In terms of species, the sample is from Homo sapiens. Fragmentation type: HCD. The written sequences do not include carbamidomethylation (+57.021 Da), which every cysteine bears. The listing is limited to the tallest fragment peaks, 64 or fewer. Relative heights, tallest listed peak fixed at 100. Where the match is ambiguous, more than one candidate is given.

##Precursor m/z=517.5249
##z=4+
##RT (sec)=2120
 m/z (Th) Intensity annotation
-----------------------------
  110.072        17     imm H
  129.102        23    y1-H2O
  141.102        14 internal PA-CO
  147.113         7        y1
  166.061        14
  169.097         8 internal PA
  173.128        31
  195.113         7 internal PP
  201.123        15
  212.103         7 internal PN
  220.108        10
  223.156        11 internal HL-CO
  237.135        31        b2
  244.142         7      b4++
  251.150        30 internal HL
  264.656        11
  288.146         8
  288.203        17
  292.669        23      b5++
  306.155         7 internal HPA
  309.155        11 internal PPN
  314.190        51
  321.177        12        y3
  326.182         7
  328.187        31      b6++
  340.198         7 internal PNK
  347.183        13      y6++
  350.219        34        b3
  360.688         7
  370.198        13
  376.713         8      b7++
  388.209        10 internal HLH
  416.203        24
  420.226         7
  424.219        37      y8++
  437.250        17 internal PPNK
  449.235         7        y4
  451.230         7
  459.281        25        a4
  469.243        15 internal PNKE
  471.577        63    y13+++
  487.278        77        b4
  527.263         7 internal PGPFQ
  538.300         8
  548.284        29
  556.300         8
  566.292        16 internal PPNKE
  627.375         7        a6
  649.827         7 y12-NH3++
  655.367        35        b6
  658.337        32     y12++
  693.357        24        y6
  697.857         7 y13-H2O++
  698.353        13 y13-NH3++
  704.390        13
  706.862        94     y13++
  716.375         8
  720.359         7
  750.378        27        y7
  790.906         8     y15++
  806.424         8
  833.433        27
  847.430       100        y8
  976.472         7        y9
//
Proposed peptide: VHLHPAPPNKEPGPFQSSK
Confidence: confident
Mods: none
Theoretical neutral mass: 2066.0698 Da
Precursor error: +0.4 ppm
Share of listed intensity explained: 74%
Bond coverage: 13 of 18
Protein match: Vacuolar protein-sorting-associated protein 36 (VPS36, Q86VN1)
Location: 84-102
Species: Homo sapiens
Observed mass: 2066.070 Da
Stretches of unproven order: V1-H2, P8-K10, P14-F15